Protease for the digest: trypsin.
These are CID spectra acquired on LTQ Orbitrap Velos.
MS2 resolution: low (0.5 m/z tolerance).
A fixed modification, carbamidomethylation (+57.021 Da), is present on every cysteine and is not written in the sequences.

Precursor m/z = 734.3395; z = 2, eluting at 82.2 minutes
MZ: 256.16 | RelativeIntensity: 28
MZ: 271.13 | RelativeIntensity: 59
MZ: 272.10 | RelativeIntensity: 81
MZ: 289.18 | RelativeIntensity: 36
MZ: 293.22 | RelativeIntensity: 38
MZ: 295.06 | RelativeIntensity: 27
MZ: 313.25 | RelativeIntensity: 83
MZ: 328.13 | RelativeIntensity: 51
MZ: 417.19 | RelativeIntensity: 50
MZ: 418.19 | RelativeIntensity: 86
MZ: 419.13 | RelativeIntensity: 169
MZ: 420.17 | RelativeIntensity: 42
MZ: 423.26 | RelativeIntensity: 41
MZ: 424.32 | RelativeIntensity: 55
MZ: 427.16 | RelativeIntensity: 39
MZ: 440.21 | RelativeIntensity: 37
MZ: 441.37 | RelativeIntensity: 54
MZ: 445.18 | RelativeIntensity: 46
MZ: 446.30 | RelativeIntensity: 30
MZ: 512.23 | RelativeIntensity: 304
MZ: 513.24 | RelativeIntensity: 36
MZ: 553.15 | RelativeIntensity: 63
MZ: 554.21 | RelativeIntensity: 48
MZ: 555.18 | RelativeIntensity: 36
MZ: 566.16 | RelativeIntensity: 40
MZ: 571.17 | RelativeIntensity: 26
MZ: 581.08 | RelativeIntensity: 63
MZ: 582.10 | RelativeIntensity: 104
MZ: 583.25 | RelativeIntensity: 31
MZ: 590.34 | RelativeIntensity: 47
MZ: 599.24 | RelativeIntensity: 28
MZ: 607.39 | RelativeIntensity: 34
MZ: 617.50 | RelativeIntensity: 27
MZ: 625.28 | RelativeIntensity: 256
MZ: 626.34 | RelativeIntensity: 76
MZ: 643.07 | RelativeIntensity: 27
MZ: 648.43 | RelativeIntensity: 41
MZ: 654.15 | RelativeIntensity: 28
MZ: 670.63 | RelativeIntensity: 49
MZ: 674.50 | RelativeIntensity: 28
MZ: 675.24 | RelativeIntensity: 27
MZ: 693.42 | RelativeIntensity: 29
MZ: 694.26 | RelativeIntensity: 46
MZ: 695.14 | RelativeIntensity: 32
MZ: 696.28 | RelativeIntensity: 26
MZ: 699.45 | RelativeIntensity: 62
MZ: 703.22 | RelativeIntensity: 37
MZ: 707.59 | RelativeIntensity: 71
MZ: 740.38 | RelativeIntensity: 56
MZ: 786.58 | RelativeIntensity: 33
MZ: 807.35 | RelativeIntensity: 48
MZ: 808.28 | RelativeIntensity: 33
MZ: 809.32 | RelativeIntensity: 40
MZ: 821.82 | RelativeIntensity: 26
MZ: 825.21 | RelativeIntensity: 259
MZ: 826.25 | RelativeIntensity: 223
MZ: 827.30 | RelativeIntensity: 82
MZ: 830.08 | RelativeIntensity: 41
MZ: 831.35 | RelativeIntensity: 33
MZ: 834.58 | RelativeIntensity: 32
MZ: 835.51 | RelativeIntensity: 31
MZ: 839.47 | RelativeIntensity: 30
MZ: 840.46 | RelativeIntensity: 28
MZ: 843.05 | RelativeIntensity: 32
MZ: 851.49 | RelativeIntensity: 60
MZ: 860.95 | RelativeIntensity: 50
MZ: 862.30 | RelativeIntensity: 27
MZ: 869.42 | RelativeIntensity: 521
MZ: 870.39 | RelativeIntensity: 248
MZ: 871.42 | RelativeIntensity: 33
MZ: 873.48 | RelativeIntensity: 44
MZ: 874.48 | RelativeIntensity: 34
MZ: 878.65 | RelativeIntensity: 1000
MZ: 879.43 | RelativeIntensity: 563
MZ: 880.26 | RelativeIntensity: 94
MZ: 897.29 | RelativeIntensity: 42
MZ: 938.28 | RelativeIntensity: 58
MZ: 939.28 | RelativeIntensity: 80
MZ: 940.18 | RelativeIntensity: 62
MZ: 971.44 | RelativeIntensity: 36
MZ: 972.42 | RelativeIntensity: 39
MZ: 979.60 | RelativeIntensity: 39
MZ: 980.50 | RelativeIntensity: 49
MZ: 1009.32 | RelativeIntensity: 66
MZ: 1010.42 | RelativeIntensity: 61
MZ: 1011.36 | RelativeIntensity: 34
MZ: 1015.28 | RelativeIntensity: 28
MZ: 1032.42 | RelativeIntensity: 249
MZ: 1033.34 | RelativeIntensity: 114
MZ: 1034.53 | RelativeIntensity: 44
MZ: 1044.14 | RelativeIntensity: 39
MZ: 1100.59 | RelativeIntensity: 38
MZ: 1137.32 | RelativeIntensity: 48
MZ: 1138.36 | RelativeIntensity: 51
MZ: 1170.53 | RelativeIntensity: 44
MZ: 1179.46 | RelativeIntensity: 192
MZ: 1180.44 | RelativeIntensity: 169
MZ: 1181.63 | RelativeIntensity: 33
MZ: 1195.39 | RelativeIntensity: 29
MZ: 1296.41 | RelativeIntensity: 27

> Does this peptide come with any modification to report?
Yes, it is modified: a heavy SILAC label on K12.

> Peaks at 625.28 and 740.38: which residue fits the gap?
A residue mass of 115.03, that of aspartate (D), matches the observed gap of 115.10.

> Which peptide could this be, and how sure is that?
1) QCFYEDIAQGTK[Label:13C(6)15N(2)] (prob. 99%)

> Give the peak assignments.
869.42 -> y8 | 512.23 -> y5 | 825.21 -> b6-H2O | 625.28 -> y6 | 1032.42 -> y9 | 870.39 -> y8 isotope | 1179.46 -> y10 | 1180.44 -> y10 isotope | 419.13 -> b3-NH3 | 1033.34 -> y9 isotope | 582.10 -> b4-NH3 | 418.19 -> b3-H2O | 313.25 -> y3 or y6++ | 272.10 -> b2-NH3 | 939.28 -> b7-NH3 | 626.34 -> y6 isotope | 1009.32 -> b8-H2O | 938.28 -> b7-H2O | 740.38 -> y7 | 1138.36 -> b9-NH3 | 1137.32 -> b9-H2O | 420.17 -> b3-NH3 isotope | 513.24 -> y5 isotope | 289.18 -> b2 | 607.39 -> y6-H2O | 583.25 -> b4-NH3 isotope | 1195.39 -> b10-NH3 | 256.16 -> y2 | 599.24 -> b4 | 1296.41 -> b11-NH3 | 571.17 -> a4

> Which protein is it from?
Transmembrane emp24 domain-containing protein 7 (TMED7, Q9Y3B3), residues 47 to 58; the same sequence is also encoded elsewhere (other genes: 1).

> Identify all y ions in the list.
y2, y5, y6, y7, y8, y9 and y10.